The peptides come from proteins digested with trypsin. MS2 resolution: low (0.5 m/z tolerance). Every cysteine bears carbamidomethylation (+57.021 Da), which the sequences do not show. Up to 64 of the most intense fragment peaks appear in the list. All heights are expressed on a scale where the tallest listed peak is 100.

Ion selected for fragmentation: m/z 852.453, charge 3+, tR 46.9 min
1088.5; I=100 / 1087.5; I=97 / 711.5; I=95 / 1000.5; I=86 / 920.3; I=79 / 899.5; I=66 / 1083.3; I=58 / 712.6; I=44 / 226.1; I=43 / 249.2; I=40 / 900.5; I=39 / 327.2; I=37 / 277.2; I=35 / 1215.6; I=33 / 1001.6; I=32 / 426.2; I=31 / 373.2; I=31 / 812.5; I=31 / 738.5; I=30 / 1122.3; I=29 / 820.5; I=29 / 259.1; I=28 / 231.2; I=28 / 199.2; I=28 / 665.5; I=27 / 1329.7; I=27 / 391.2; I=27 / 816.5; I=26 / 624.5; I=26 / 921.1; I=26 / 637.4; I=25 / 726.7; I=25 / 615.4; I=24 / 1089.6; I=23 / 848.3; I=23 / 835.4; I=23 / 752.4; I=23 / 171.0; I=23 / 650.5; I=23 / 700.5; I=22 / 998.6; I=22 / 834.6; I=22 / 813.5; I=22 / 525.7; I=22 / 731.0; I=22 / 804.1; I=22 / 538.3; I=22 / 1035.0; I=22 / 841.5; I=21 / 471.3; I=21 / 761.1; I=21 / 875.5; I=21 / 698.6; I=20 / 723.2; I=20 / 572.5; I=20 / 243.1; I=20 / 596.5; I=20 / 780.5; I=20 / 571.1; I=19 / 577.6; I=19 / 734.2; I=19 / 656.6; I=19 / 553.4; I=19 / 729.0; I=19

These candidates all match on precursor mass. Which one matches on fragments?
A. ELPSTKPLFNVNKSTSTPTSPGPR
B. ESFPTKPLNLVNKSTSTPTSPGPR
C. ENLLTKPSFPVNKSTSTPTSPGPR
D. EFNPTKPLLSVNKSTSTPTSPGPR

EFNPTKPLLSVNKSTSTPTSPGPR (D). b and y ions with a match: 11 for A, 10 for B, 10 for C and 14 for D.

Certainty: secure
Peaks accounted for:
* 249.2 = a2
* 259.1 = b2-18
* 277.2 = b2
* 373.2 = b3-18
* 391.2 = b3
* 426.2 = y4
* 656.6 = y19^3 or y13-18^2
* 665.5 = y13^2
* 711.5 = y7
* 712.6 = y7 13C
* 812.5 = y8
* 899.5 = y9
* 900.5 = y9 13C
* 920.3 = y18^2
* 1000.5 = y10
* 1001.6 = y10 13C
* 1035.0 = y20^2
* 1083.3 = y21^2
* 1087.5 = y11
* 1215.6 = y12
* 1329.7 = y13